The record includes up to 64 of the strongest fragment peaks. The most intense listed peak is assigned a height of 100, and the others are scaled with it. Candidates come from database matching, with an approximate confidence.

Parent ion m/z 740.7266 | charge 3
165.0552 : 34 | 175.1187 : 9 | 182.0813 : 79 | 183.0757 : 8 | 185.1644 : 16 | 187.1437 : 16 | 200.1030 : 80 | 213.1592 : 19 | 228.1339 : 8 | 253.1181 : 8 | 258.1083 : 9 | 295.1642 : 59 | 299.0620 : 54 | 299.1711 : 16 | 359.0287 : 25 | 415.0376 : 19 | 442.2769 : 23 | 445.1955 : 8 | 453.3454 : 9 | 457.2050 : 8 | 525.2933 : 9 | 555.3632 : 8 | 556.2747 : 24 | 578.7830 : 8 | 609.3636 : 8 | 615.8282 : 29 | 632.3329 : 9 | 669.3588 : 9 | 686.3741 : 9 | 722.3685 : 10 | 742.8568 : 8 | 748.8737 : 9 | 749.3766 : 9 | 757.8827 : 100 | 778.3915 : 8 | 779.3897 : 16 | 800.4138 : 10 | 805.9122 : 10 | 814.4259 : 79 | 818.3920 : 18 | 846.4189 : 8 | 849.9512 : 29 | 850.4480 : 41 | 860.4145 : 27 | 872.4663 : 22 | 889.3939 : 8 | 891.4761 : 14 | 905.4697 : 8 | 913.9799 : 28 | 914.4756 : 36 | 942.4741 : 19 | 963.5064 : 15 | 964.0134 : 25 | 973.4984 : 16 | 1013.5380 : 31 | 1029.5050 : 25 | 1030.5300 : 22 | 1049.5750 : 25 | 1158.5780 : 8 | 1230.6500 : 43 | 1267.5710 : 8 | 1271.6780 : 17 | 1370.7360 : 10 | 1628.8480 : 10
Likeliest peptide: AQEQVLSTRPFADALAQVLY
Conf.: 99%
Chemical formula: C100H158N26O31 | Error: -0.3 ppm | From protein: ATP synthase gamma chain (atpG, P17253) | Residues: 35-54 | Cleavage: one end was not made by the enzyme | Order taken from the database: A1-Q2, E3-Q4, S7-R9, P10-F11, A12-D13
Identified fragments: y1 (182.08), b2-NH3 (183.08), VL-CO internal (185.16), b2 (200.10), VL internal (213.16), QV internal (228.13), QE internal (258.11), y2 (295.16), AQV internal (299.17), b4 (457.21), b5 (556.27), b6 (669.36), b13^2+ (722.37), b14-H2O^2+ (748.87), b14-NH3^2+ (749.38), b14^2+ (757.88), b15-NH3^2+ (805.91), b15^2+ (814.43), b16^2+ (849.95), b16^2+ M+1 (850.45), b17-NH3^2+ (905.47), b17^2+ (913.98), b17^2+ M+1 (914.48), y9 (963.51), b9 (1013.54)

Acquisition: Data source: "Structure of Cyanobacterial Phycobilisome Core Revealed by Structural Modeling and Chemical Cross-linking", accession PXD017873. Taxon: Synechocystis sp. PCC 6803 substr. GT-S. The study aims to model the structure of the cyanobacterial phycobilisome core and its coupling to the photosystems. Isolated phycobilisome core preparations were cross-linked with an isotope-coded cross-linker, and the cross-links were identified by mass spectrometry. The cross-link restraints were combined with homology modeling. The sample: treatment: BS3 chemical cross-linking. Proteins were digested with trypsin. Instrument: Q Exactive HF.